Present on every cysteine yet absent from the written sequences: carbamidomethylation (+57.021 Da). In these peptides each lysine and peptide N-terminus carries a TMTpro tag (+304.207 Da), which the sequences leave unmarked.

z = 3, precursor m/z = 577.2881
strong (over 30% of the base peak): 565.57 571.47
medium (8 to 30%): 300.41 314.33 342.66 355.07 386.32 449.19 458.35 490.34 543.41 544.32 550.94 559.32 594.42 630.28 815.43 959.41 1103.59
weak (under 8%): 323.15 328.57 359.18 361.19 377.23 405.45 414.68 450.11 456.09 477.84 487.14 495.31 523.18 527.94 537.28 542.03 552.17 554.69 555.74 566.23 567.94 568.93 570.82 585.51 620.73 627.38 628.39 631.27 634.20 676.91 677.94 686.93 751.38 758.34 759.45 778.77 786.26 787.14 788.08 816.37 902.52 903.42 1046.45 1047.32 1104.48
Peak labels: b3 2+ at 314.33; b4 2+ at 342.66; y3 at 359.18; b5 2+ at 386.32; b7-H2O 2+ at 449.19; b7 2+ at 458.35; b2 at 490.34; y5 at 543.41; y5 13C at 544.32; b9 2+ at 550.94; parent-H2O 3+ at 571.47; b10 2+ at 594.42; b3 at 627.38; b3 13C at 628.39; y6 at 630.28; y6 13C at 631.27; y7 at 758.34; y7 13C at 759.45; y8 at 815.43; y8 13C at 816.37; y9 at 902.52; y9 13C at 903.42; y10 at 959.41; y11 at 1046.45; y12 at 1103.59; y12 13C at 1104.48
Shortlist: {"GQHGSGSGQSPSPSR": "high"}
Modified residues: only the fixed ones
Molecular formula: C63[13C]7H113N23[15N]2O26
Calculated monoisotopic mass: 1728.8464 Da
Mass error: -2.3 ppm
Share of listed intensity explained: 63%
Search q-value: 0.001
Protein match: Hornerin (HRNR, Q86YZ3)
Taxon: Homo sapiens
Measured neutral mass: 1728.842 Da
Specificity: one end was not made by the enzyme

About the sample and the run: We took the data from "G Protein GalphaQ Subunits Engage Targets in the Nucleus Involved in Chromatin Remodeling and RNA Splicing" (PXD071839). Source species: Homo sapiens. Recorded for this sample: strain: HEK293A; material: cells; extract: streptavidin pulldown of biotinylated proteins; multiplexed conditions: Galphaq(Q209L)-TurboID, Galphaq(wild type)-TurboID, TurboID-CaaX control. Cleavage enzyme: trypsin. How were the spectra acquired? On Orbitrap Fusion, using CID. The fragment scans are low resolution (about ±0.5 m/z).